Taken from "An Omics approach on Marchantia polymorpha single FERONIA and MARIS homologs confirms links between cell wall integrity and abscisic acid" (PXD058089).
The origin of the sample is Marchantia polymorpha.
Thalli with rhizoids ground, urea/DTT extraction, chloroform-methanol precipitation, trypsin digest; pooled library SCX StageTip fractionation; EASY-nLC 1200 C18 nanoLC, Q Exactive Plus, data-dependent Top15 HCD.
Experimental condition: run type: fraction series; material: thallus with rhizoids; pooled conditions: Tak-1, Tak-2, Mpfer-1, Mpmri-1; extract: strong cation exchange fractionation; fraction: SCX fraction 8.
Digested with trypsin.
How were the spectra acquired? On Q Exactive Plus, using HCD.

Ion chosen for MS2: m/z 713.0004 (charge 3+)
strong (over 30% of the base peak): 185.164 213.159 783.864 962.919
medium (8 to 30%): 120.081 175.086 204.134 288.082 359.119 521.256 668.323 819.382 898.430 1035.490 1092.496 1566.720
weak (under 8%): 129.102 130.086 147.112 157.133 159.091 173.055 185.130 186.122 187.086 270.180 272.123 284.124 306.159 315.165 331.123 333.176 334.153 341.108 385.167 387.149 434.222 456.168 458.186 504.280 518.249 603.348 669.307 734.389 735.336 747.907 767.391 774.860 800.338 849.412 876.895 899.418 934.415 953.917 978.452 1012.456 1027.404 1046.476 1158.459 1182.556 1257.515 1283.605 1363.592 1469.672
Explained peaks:
147.11 → y1+ +K
204.13 → y2+ +G
333.18 → y3+ +E
434.22 → y4+ +T
521.26 → y5+ +S
767.39 → y7+ +VF
898.43 → y8+ +M
1035.49 → y9+ +H
518.25 → y9++
1182.56 → y10+ +F
1283.61 → y11+ +T
1566.72 → y14+ +PGE
783.86 → y14++
819.38 → y15++ +A
876.90 → y16++ +D
934.42 → y17++ +D
962.92 → y18++ +G
1012.46 → y19++ +V
213.16 → b2+ +IV
270.18 → b3+ +G
668.32 → b7+
1469.67 → b14+
735.34 → b14++
129.10 → y1-H2O+
130.09 → y1-NH3+
186.12 → y2-H2O+
315.17 → y3-H2O+
774.86 → y14-H2O++
953.92 → y18-H2O++
185.16 → a2+
173.06 → int. GD
272.12 → int. VGD
284.12 → int. DAP
288.08 → int. GDD
359.12 → int. GDDA
387.15 → int. VGDD
120.08 → F immonium
Top hit: IVGDDAPGETFHMVFSTEGK (prob. 0.99)
Mods: none | Formula: C94H141N23O32S | Precursor error: -1.9 ppm | Cleavages seen: 18 of 19 | Protein's organism: Marchantia polymorpha